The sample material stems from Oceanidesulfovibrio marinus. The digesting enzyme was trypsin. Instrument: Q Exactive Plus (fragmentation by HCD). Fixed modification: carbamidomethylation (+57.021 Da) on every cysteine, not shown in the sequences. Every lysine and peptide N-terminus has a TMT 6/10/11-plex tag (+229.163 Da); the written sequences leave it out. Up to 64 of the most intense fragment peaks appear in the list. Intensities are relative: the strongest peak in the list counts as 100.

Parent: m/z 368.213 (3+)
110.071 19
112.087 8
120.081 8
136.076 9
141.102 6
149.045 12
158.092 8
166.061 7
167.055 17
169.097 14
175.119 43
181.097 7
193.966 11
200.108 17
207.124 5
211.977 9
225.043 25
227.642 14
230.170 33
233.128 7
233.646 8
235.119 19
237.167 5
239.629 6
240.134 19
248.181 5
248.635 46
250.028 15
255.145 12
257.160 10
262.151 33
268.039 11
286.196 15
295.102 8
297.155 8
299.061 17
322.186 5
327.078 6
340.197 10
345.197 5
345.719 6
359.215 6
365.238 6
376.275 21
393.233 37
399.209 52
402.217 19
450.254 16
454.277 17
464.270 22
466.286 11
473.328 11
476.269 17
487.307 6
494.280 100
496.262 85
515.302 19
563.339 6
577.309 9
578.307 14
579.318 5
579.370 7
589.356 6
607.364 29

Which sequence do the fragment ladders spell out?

The 3+ precursor at m/z 368.213 corresponds to a neutral mass of 1101.617 Da.

The y ladder begins at 19.018 (water plus a proton) and is read from the C-terminus:
y1 175.119: +156.101 = R
y2 262.151: +87.032 = S
y3 399.209: +137.058 = H
y4 496.262: +97.053 = P
Beyond the last y ion, up to the whole peptide (MH+): 606.36 = a gap (residues unknown)

The b series goes from the N-terminus, and its starting value is a proton (1.007):
b1 393.233: +392.226 = Y with the terminal +229.16
b2 494.280: +101.047 = T
b3 607.364: +113.084 = L/I

Match = YTLPHSR, mass (calc.) = 1101.613 Da. Caveat: nothing in these steps tells L from I.

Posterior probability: 99%
Assigned peaks: 175.119 = y(1) | 262.151 = y(2) | 399.209 = y(3) | 200.108 = y(3) 2+ | 496.262 = y(4) | 248.635 = y(4) 2+ | 393.233 = b(1) | 494.280 = b(2) | 607.364 = b(3) | 158.092 = y(1)-NH3 | 239.629 = y(4)-H2O 2+ | 476.269 = b(2)-H2O | 589.356 = b(3)-H2O | 365.238 = a(1) | 466.286 = a(2) | 579.370 = a(3) | 207.124 = internal PH-CO | 235.119 = internal PH | 110.071 = imm H | 112.087 = imm R-NH3 | 136.076 = imm Y | 230.170 = cleaved tag